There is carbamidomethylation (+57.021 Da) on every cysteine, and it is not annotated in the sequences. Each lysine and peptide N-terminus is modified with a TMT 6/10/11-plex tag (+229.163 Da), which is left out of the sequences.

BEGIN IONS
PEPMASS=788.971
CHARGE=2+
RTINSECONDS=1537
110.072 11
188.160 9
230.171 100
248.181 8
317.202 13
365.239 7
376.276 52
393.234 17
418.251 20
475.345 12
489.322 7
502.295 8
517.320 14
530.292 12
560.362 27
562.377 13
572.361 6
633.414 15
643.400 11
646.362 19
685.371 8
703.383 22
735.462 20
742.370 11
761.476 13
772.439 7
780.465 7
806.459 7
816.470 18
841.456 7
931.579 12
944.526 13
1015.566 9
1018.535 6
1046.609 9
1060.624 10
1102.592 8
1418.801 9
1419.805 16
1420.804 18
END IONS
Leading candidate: STVEGIQASVK
Reliability: secure, 99%
Modifications: only the fixed ones
Formula: C63[13C]8H123N15[15N]2O22
Calculated monoisotopic mass: 1575.9238 Da
Share of listed intensity explained: 63%
Bond coverage: 10 of 10
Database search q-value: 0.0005
Protein match: Vinculin (VCL, P18206)
Protein positions: 656-666
Taxon: Homo sapiens
Neutral mass: 1575.927 Da
Fragment annotation: 376.276 (y1 +K), 475.345 (y2 +V), 562.377 (y3 +S), 633.414 (y4 +A), 761.476 (y5 +Q), 931.579 (y7 +GI), 1060.624 (y8 +E), 317.202 (b1 +S), 418.251 (b2 +T), 517.320 (b3 +V), 646.362 (b4 +E), 703.383 (b5 +G), 816.470 (b6 +I), 944.526 (b7 +Q), 1015.566 (b8 +A), 1102.592 (b9 +S), 685.371 (b5-H2O), 489.322 (a3), 780.465 (precursor-NH3++), 230.171 (tag ion)

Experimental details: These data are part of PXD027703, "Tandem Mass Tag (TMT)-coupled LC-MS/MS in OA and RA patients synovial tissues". Sample organism: Homo sapiens. Recorded for this sample: run type: fraction series; material: synovial tissue; mixed groups: rheumatoid arthritis pools and osteoarthritis pools; extract: high pH reversed-phase peptide fraction. The peptides come from proteins digested with trypsin. How were the spectra acquired? On Q Exactive, using HCD.